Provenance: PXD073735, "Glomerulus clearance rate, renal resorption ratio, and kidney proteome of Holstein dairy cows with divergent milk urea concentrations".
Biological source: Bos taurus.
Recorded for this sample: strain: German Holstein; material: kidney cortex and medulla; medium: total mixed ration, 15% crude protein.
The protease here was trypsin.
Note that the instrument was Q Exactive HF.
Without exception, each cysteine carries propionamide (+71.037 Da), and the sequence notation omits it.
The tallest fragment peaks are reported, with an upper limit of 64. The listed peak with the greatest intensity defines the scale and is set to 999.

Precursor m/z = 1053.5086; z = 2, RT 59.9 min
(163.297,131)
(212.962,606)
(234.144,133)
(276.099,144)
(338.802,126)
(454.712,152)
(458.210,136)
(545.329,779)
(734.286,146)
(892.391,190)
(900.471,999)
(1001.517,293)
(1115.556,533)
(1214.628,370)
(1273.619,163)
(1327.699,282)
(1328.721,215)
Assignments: 234.144 -> y2 | 545.329 -> y5 | 900.471 -> y8 | 1001.517 -> y9 | 1115.556 -> y10 | 1214.628 -> y11 | 1327.699 -> y12 | 276.099 -> b2 | 892.391 -> b8
Hits:
  TCEM[+15.9949]GGLLVNTPEEPTLSK (probable, 90%)
Mods: oxidation on M4
Precursor error: +0.3 ppm
Bond coverage: 8 of 18
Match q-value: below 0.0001
Protein: Epoxide hydrolase 2 (EPHX2, F6QS88)
Position in protein: 448-466
Order not shown by the fragments: T1-C2, E3-L7, P12-E14, P15-L17, S18-K19